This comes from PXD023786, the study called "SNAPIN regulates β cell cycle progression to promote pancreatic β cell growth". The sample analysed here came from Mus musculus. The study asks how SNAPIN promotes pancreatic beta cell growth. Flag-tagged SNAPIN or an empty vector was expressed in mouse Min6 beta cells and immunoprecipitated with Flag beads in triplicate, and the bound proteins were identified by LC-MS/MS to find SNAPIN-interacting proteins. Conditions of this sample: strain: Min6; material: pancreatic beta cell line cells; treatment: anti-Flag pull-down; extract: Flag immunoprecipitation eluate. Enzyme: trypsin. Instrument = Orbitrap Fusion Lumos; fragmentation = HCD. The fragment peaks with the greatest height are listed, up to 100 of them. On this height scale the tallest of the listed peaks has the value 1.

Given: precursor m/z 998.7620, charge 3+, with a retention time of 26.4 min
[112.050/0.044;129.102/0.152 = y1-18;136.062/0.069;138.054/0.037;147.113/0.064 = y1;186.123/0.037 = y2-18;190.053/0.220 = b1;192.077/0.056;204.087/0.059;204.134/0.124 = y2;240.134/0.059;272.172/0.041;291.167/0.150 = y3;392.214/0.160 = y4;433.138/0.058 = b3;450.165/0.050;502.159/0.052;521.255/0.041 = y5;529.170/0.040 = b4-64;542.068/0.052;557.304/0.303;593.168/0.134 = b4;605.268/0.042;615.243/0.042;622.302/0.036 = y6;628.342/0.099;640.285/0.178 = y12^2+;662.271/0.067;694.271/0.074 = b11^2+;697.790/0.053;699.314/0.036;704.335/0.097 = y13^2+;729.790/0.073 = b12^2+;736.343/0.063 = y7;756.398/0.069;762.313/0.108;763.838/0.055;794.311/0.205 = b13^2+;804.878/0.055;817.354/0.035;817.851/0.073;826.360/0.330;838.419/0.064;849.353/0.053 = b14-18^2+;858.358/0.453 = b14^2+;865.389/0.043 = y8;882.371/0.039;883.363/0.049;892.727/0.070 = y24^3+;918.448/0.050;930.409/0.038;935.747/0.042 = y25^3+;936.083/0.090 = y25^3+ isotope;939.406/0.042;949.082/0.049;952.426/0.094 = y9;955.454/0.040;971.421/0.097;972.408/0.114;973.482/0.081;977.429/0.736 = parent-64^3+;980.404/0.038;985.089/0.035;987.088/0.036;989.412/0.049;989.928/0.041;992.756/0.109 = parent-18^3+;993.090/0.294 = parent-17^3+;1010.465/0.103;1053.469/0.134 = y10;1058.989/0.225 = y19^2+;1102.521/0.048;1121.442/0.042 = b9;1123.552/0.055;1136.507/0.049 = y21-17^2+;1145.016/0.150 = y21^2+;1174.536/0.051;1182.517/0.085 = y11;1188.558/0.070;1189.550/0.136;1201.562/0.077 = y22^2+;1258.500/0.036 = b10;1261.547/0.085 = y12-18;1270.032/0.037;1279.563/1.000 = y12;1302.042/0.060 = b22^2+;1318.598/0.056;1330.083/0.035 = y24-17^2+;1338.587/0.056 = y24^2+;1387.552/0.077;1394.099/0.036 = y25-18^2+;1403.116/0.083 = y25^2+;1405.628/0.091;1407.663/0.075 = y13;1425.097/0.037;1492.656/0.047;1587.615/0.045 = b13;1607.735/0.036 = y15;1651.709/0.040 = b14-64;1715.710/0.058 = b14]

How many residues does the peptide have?
Residue count: 26.

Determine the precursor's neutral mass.
Computed: 2993.264 Da. Method: (m/z − 1.00728) × 3.

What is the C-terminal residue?
Lysine, written K.

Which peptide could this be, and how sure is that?
- (ac)-M(ox)ENC(cam)LGDSRHEAEKPETSENTETSGK, probability 99%